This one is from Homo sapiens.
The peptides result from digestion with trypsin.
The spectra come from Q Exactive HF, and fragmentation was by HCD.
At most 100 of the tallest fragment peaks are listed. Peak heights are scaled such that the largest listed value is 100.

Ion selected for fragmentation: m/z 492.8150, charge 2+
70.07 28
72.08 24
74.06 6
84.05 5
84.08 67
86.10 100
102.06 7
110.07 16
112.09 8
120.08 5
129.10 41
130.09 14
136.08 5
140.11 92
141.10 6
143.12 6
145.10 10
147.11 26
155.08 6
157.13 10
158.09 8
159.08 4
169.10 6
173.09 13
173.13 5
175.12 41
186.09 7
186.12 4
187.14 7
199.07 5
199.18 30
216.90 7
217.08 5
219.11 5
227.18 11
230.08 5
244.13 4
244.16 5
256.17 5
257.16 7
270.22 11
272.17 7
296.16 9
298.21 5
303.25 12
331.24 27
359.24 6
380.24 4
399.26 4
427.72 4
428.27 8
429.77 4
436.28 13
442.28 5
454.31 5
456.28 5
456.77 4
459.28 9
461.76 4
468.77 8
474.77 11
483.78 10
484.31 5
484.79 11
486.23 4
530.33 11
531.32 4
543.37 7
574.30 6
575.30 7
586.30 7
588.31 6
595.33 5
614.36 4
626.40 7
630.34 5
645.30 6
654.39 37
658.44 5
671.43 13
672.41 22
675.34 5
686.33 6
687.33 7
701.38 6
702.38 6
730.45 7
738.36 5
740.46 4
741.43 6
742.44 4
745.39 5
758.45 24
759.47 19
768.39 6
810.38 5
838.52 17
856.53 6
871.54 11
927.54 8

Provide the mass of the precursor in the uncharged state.
Mass (neutral) 983.615 Da, computed as (m/z − 1.00728) × 2.

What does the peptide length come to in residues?
It has 8 residues.

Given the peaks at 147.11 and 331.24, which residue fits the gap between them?
The difference is 184.13, which corresponds to lysine (K) with propionylation, residue mass 184.12.

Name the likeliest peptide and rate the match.
LLARAEK[Propionyl]K
Certainty: 90%

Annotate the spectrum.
{"immonium E-H2O": 84.05, "immonium K-NH3": 84.08, "immonium L/I": 86.10, "immonium E": 102.06, "immonium R-NH3": 112.09, "y1-H2O": 129.10, "y1-NH3": 130.09, "y1": 147.11, "a2": 199.18, "b2": 227.18, "a3": 270.22, "b3": 298.21, "y2": 331.24, "y7++": 436.28, "b4": 454.31, "prec-NH3++": 484.31, "a6": 626.40, "b6": 654.39, "y6-NH3": 741.43, "y6": 758.45, "b7": 838.52, "y7": 871.54}

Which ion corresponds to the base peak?
Peak at m/z 86.10, assigned immonium L/I: the immonium ion of leucine or isoleucine.

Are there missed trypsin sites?
1, on the C-terminal side of R4.

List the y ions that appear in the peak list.
y1, y2, y6 and y7.